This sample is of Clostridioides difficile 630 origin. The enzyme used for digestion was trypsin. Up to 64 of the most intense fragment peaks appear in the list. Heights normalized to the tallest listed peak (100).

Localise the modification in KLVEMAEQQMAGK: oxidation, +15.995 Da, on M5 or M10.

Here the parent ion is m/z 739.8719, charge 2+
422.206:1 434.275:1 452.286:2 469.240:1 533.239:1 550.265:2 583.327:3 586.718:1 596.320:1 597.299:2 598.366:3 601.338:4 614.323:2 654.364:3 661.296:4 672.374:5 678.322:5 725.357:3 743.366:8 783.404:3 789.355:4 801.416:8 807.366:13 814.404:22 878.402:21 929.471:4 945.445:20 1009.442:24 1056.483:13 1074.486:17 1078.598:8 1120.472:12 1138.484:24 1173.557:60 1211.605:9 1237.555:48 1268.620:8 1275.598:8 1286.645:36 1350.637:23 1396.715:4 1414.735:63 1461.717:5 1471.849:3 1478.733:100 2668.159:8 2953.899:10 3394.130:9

The observation of b7 at 801.416, y7 at 807.366 and y8 at 878.402 is consistent with M10 and inconsistent with M5. The answer is M10, corresponding to KLVEMAEQQM(ox)AGK.

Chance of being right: 0.99
Annotated peaks: 422.206 y4 | 452.286 b4-H2O | 533.239 y5-NH3 | 550.265 y5 | 583.327 b5-H2O | 601.338 b5 | 614.323 y6-CH4SO | 654.364 b6-H2O | 661.296 y6-NH3 | 672.374 b6 | 678.322 y6 | 743.366 y7-CH4SO | 783.404 b7-H2O | 789.355 y7-H2O | 801.416 b7 | 807.366 y7 | 814.404 y8-CH4SO | 878.402 y8 | 929.471 b8 | 945.445 y9-CH4SO | 1009.442 y9 | 1074.486 y10-CH4SO | 1120.472 y10-H2O | 1138.484 y10 | 1173.557 y11-CH4SO | 1211.605 b11-CH4SO | 1237.555 y11 | 1268.620 b12-CH4SO | 1275.598 b11 | 1286.645 y12-CH4SO | 1350.637 y12 | 1478.733 precursor